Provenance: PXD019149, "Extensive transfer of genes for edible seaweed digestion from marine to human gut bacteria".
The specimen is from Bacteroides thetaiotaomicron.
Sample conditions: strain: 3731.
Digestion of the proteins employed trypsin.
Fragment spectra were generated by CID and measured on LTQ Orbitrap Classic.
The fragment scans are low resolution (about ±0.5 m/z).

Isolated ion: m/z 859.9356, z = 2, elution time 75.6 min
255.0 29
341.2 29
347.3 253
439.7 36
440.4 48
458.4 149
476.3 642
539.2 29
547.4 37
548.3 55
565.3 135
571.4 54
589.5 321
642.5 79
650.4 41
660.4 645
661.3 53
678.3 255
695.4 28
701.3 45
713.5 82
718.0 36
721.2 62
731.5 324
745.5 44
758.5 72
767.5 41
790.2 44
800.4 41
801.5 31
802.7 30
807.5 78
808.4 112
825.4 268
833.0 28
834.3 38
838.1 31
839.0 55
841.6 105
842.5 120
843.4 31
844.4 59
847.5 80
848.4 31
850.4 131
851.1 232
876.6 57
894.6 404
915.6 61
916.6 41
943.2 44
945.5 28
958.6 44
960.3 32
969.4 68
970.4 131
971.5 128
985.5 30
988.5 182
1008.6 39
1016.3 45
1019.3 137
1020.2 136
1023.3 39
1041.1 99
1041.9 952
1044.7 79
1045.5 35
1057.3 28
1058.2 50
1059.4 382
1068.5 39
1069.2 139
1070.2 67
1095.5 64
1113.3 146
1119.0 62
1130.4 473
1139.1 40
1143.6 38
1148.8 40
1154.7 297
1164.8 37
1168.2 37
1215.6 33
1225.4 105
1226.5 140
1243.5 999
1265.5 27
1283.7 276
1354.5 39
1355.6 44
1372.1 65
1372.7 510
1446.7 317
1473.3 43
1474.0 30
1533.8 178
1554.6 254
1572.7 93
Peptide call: NASYEIFYAALETVK
Assignment confidence: 99%
Other contenders: none close
Monoisotopic mass: 1717.8563 Da
Precursor mass error: +0.2 ppm
Explained intensity: 61%
Bond coverage: 12 of 14
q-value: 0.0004
Protein: Small ribosomal subunit protein uS7 (rpsG, Q8A473)
Measured neutral mass: 1717.857 Da
Order not fixed by the main ion series: N1-A2, T13-V14
Peak identities: [(347.3, "y3"), (476.3, "y4"), (589.5, "y5"), (660.4, "y6"), (731.5, "y7"), (894.6, "y8"), (1154.7, "y10"), (1283.7, "y11"), (1446.7, "y12"), (1533.8, "y13"), (767.5, "y13(2+)"), (565.3, "b5"), (678.3, "b6"), (825.4, "b7"), (988.5, "b8"), (1059.4, "b9"), (1130.4, "b10"), (1243.5, "b11"), (1372.7, "b12"), (1572.7, "b14"), (571.4, "y5-H2O"), (713.5, "y7-H2O"), (876.6, "y8-H2O"), (255.0, "b3-H2O"), (548.3, "b5-NH3"), (808.4, "b7-NH3"), (970.4, "b8-H2O"), (1226.5, "b11-NH3"), (1355.6, "b12-NH3"), (650.4, "a6"), (1215.6, "a11"), (851.1, "precursor-H2O(2+)")]